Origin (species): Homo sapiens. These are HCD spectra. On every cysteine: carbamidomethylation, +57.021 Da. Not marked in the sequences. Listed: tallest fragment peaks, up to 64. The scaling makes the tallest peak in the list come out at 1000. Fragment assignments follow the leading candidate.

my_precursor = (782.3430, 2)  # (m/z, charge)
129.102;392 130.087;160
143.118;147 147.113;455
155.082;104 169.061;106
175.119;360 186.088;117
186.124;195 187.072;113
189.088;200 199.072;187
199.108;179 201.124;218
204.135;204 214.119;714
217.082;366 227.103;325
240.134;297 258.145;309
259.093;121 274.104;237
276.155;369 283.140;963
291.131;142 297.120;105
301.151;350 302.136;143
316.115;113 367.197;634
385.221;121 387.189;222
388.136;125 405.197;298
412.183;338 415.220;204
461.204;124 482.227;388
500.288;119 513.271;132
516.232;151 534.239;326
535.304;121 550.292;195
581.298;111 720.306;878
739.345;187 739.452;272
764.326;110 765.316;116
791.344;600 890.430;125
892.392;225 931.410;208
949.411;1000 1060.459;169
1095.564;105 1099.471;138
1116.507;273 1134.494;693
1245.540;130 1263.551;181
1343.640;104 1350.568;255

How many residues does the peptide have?
15 residues long.

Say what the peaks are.
949.411	y9
283.140	b3-H2O
720.306	y6
214.119	b2
1134.494	y11
791.344	y7
147.113	y1
129.102	y1-H2O
276.155	y2
217.082	internal SE
301.151	b3
412.183	b4-H2O
534.239	y4
258.145	y2-H2O
405.197	y3
1350.568	y13
274.104	internal SEG
892.392	y8
387.189	y3-H2O
201.124	internal IS
931.410	y9-H2O
189.088	internal SE-CO
186.124	a2
199.072	internal SE-H2O
130.087	y1-NH3
516.232	y4-H2O
388.136	internal EEE
259.093	internal EE
186.088	internal GQ
187.072	internal EG
316.115	internal GEE
169.061	internal EG-H2O

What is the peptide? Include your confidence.
- [+43.0058]-GISEGQGTAGEEEEK - 99%

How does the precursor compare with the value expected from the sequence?
The error is +1.2 ppm, given a calculated m/z of 782.3421.

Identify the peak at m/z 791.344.
The peak at m/z 791.344 is the ion y7, which here means the last 7 residues (AGEEEEK), charge 1+.

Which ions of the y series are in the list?
y1, y2, y3, y4, y6, y7, y8, y9, y11 and y13.